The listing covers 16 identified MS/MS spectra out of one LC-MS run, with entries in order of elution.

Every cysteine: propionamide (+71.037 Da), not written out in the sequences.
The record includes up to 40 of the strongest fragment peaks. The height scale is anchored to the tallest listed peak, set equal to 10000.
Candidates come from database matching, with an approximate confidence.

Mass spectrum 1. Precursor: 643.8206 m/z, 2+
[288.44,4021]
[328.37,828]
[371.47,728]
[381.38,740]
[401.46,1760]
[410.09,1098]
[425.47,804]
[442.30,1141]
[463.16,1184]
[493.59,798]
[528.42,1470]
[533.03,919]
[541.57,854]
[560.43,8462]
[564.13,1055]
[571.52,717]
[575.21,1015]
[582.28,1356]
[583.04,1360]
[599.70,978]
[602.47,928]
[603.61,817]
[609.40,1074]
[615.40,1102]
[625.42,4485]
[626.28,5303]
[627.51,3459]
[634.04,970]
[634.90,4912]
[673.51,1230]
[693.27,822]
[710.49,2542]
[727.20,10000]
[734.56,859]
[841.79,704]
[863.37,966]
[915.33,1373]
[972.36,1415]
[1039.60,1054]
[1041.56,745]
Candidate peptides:
1. DAQGNQIPSQTK, 0.99
Labelled peaks: 727.20 is b7; 560.43 is y5; 634.90 is prec-18(2+); 401.46 is y7(2+); 972.36 is y9; 915.33 is y8; 673.51 is y6; 463.16 is y4; 1039.60 is b10

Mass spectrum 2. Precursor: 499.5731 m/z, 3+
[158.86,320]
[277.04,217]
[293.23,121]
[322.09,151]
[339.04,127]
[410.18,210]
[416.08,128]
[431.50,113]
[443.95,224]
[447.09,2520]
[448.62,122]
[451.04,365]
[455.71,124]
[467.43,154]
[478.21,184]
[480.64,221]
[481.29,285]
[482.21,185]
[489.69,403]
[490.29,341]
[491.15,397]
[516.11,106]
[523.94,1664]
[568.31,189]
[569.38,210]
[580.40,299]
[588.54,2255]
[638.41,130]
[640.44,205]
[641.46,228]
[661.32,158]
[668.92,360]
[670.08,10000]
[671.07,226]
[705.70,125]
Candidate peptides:
1. SAYEGGAAPKEAM(+15.99)AK, 0.90
Labelled peaks: 670.08 is y13(2+); 447.09 is y13(3+); 588.54 is y12(2+); 523.94 is y11(2+); 451.04 is b4; 490.29 is b5-18; 640.44 is b13(2+)

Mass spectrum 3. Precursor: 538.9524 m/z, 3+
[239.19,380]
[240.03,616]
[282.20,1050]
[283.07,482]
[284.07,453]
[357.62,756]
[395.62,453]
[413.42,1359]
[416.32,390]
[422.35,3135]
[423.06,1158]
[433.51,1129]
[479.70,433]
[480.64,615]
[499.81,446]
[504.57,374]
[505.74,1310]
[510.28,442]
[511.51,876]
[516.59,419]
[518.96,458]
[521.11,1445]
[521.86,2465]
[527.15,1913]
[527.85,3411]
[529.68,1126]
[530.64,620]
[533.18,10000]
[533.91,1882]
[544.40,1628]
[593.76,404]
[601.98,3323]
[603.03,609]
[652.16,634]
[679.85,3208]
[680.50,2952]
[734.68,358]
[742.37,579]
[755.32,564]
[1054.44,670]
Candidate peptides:
1. QKGVDEDEAVKQIR, 0.99
Labelled peaks: 533.18 is prec-18(3+); 601.98 is y10(2+); 679.85 is y12(2+); 422.35 is y7(2+); 527.15 is b10-18(2+) or y4-17; 544.40 is y4; 413.42 is b4 or y7-18(2+); 282.20 is y7(3+); 755.32 is b7-17; 510.28 is b5-18; 479.70 is y8(2+); 416.32 is y3; 239.19 is b2-18

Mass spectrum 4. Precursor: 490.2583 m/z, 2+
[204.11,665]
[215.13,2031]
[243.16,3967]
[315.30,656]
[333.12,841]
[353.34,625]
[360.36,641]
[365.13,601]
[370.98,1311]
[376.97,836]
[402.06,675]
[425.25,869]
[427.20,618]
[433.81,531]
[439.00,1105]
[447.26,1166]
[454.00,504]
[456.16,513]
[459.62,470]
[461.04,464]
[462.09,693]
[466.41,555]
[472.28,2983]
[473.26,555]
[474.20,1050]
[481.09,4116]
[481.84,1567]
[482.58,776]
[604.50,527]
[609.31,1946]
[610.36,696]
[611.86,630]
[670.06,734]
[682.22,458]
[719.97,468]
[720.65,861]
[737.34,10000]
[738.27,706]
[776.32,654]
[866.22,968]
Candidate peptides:
1. LEQLYEGK, 0.99
Labelled peaks: 737.34 is y6; 481.09 is prec-18(2+); 243.16 is b2; 215.13 is a2; 609.31 is y5; 370.98 is b3; 333.12 is y3; 738.27 is y6 M+1; 610.36 is y5 M+1; 204.11 is y2; 776.32 is b6; 433.81 is y7(2+)

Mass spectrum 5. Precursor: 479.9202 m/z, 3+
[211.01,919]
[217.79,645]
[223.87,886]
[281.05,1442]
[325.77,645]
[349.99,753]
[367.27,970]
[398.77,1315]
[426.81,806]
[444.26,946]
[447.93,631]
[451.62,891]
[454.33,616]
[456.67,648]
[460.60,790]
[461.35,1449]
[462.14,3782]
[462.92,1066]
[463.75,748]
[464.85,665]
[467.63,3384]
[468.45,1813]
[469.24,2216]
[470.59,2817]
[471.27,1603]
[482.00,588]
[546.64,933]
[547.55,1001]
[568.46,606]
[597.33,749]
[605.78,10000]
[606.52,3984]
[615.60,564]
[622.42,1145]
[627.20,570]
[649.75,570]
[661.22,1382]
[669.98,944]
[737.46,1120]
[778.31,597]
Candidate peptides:
1. VQDLVNAHVDATR, 0.99
Labelled peaks: 605.78 is y11(2+); 462.14 is y4; 281.05 is y5(2+); 444.26 is y4-18; 669.98 is y12(2+); 546.64 is b10(2+); 349.99 is y6(2+)

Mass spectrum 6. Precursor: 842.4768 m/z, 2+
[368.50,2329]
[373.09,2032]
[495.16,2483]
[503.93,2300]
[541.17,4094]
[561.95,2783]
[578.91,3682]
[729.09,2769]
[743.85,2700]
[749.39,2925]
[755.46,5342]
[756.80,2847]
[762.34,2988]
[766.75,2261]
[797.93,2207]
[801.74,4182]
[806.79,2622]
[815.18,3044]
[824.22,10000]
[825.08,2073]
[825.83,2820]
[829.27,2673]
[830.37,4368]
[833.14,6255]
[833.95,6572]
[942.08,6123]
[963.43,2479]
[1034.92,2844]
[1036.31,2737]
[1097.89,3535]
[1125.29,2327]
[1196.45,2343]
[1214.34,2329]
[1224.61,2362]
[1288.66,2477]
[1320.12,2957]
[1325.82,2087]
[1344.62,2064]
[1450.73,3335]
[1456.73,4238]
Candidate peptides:
1. KVLENNGGGNIQIISK, 0.90
Labelled peaks: 833.14 is prec-18(2+); 755.46 is b7; 1456.73 is y14; 1450.73 is b14; 815.18 is y7; 729.09 is y14(2+); 1224.61 is b12; 1196.45 is y12-18 or a12

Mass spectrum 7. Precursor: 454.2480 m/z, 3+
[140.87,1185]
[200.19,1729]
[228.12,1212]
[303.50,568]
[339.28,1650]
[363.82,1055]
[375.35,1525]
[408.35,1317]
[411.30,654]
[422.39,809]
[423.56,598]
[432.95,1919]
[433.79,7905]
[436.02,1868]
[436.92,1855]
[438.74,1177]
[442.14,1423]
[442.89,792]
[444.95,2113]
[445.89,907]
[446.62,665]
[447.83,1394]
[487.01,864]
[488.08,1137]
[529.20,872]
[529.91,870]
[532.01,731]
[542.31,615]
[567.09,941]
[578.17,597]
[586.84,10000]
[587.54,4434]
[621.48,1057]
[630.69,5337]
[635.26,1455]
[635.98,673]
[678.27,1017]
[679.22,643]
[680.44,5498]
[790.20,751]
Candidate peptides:
1. TSDQEKALEVLK, 0.90
Labelled peaks: 586.84 is y10(2+); 630.69 is y11(2+); 488.08 is y4; 621.48 is y11-18(2+); 529.20 is y9(2+); 542.31 is b10-18(2+)

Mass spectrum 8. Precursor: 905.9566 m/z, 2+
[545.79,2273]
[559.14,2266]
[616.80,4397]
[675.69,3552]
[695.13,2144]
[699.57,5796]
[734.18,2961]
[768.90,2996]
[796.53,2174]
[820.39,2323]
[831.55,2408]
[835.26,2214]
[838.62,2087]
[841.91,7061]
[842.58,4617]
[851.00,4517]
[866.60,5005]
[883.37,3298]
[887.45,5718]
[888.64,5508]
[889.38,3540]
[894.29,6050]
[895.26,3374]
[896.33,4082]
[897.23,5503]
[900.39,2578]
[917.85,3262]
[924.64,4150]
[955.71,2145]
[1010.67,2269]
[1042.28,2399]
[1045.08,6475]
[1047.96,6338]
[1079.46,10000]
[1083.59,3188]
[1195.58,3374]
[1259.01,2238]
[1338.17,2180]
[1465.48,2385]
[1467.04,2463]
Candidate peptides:
1. KTIEEMYGKDAAEAVR, 0.90
Labelled peaks: 1079.46 is y10; 841.91 is y15(2+); 897.23 is prec-18(2+); 1195.58 is b10

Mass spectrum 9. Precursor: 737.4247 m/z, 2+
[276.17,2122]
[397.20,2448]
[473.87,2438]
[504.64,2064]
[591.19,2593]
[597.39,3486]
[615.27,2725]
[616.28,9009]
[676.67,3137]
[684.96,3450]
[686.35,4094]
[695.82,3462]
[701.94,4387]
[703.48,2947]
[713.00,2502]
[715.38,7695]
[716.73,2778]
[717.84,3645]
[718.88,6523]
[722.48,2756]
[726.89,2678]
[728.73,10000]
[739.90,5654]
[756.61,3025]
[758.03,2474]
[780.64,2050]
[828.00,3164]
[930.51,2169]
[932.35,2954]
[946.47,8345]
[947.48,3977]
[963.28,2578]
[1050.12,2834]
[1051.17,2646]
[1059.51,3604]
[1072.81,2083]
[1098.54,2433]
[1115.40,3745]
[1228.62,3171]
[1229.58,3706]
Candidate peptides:
1. MLLGLTKPTSGEVK, 0.90
Labelled peaks: 728.73 is prec-18(2+); 946.47 is y9; 947.48 is y9 M+1; 1229.58 is y12; 1059.51 is y10; 1228.62 is b12; 615.27 is y12(2+) or b12(2+); 397.20 is b4-18; 473.87 is y9(2+); 1098.54 is y11-18

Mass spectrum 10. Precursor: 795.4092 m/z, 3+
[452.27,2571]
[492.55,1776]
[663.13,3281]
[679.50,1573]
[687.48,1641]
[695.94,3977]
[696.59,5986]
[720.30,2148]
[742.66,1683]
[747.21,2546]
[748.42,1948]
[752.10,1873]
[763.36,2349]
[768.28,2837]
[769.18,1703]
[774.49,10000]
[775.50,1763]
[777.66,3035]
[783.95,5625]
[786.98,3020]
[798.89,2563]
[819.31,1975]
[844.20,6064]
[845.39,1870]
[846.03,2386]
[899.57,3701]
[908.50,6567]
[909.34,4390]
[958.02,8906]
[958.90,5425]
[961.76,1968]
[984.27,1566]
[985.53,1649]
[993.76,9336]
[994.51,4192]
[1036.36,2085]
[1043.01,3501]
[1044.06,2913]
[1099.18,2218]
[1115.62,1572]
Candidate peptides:
1. EGIVAVENAM(+15.99)GADKHVAYAAVPR, 0.90
Labelled peaks: 993.76 is y19(2+); 958.02 is y18(2+); 908.50 is y17(2+); 844.20 is y16(2+); 695.94 is y20(3+); 1043.01 is y20(2+); 786.98 is y15(2+); 452.27 is b5-18 or y13(3+); 846.03 is b17-18(2+); 819.31 is b16(2+); 492.55 is y9(2+)

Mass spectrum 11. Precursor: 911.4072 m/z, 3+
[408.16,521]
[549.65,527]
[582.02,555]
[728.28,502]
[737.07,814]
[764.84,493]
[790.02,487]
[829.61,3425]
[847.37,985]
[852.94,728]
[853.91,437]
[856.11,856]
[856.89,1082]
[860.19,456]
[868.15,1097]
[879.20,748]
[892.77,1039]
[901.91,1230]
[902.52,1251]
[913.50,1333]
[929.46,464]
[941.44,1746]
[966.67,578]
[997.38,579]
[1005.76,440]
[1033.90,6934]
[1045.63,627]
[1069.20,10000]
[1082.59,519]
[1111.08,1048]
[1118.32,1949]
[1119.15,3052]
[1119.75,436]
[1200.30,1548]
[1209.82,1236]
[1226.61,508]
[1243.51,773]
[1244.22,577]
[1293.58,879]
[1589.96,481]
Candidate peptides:
1. MDSYVAGQGIECSKFEDYHGEPAK, 0.90
Labelled peaks: 1069.20 is y19(2+); 1033.90 is y18(2+); 829.61 is y22(3+); 1118.32 is y20(2+); 1200.30 is y21(2+); 1209.82 is b21(2+); 868.15 is y23(3+); 856.89 is b23-18(3+); 1293.58 is b23(2+); 856.11 is y14(2+); 1243.51 is y22(2+); 1045.63 is y9; 966.67 is b17(2+)

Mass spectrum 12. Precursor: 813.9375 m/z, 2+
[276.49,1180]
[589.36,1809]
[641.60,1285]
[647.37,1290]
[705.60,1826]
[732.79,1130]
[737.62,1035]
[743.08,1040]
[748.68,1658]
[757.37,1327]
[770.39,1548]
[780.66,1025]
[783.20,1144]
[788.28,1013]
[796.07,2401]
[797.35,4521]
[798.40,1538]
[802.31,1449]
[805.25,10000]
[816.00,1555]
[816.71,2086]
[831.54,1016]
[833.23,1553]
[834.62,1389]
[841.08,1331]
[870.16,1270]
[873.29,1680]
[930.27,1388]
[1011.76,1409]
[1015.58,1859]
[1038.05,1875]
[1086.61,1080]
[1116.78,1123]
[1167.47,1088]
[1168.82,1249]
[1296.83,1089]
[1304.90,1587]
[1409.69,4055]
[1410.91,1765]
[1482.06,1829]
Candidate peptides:
1. ESLVGGRPLEELEAK, 0.90
Labelled peaks: 805.25 is prec-18(2+); 1409.69 is b13; 589.36 is y5; 1167.47 is b11; 831.54 is y7

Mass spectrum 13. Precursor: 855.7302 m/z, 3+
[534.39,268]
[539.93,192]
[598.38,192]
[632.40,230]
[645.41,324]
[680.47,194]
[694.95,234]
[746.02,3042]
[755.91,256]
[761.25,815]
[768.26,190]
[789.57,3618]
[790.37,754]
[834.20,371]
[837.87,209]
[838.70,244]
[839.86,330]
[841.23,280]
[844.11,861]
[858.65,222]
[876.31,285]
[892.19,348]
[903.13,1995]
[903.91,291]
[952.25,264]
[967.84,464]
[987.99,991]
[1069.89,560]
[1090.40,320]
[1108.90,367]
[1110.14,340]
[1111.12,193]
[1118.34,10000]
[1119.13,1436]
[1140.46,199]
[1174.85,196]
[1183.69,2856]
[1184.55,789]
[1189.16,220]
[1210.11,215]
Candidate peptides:
1. AQMPFGEPTAM(+15.99)PGDKDFQPLSER, 0.90
Labelled peaks: 1118.34 is y20(2+); 789.57 is y21(3+); 746.02 is y20(3+); 1183.69 is y21(2+); 903.13 is y16(2+); 761.25 is b7; 876.31 is y7; 841.23 is b8-17; 694.95 is y12(2+)

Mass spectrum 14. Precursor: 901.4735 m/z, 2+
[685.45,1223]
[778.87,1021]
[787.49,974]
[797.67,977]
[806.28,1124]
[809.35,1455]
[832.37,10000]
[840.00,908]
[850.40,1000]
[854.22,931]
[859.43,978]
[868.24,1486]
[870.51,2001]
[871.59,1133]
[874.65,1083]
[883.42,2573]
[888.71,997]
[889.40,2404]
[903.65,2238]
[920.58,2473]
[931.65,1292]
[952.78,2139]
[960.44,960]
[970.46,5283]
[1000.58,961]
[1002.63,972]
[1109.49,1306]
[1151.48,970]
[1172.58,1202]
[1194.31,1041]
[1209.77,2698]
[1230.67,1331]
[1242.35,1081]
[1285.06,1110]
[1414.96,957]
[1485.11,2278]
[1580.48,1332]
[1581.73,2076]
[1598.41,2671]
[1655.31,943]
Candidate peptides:
1. NITDQLDAVGNTTAAIGK, 0.99
Labelled peaks: 832.37 is y9; 970.46 is b9; 1581.73 is b16-17; 1230.67 is y13; 931.65 is y10; 685.45 is b6; 1002.63 is y11; 854.22 is b8-17

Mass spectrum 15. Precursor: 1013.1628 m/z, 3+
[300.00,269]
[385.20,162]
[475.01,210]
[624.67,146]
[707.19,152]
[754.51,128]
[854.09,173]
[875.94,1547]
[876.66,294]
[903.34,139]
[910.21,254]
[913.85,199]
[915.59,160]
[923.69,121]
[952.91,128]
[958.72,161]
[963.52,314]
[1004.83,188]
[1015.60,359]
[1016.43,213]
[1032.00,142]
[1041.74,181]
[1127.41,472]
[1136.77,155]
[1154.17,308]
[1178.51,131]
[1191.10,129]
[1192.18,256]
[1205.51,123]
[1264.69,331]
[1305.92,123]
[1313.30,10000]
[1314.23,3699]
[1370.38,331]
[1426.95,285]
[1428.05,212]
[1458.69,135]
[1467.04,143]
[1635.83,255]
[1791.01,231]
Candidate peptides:
1. ALDIPFYDQELIDEGAKESGINPEM(+15.99)VK, 0.90
Labelled peaks: 1313.30 is y23(2+); 875.94 is y23(3+); 1015.60 is b18-18(2+); 1264.69 is y22(2+); 1426.95 is y25(2+); 300.00 is b3

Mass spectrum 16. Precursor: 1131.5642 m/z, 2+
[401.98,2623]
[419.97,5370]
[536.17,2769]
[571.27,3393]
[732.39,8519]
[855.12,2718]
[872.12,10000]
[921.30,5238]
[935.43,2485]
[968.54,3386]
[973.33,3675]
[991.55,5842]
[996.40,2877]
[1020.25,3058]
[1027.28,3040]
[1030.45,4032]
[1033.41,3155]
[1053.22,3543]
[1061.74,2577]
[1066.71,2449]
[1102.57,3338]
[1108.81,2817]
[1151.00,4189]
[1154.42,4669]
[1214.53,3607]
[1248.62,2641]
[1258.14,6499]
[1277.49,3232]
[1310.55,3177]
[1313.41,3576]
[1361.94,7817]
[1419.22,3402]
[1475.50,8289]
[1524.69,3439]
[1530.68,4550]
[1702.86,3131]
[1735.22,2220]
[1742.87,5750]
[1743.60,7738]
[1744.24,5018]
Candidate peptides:
1. MPADLPIYLISGGSDPVSNMGK, 0.90
Labelled peaks: 732.39 is y7; 1361.94 is y14; 991.55 is y10; 1530.68 is b15; 1214.53 is b11; 1524.69 is y15; 996.40 is b9-18; 536.17 is y5; 1248.62 is y13

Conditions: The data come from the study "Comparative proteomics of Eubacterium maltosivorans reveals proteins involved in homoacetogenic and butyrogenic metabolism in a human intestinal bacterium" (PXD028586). organism=Eubacterium maltosivorans. Eubacterium maltosivorans, a human intestinal acetogen, was grown on lactate plus acetate, on H2/CO2, or on glucose to find proteins involved in lactate use and in the Wood-Ljungdahl pathway. Cell proteomes from each growth condition (three biological replicates each) were compared. Experimental condition: material: cells; time: late exponential phase. Proteins were proteolysed with trypsin. The fragmentation method was CID, and the measurements were made on LTQ Orbitrap. Fragment tolerance: 0.5 m/z.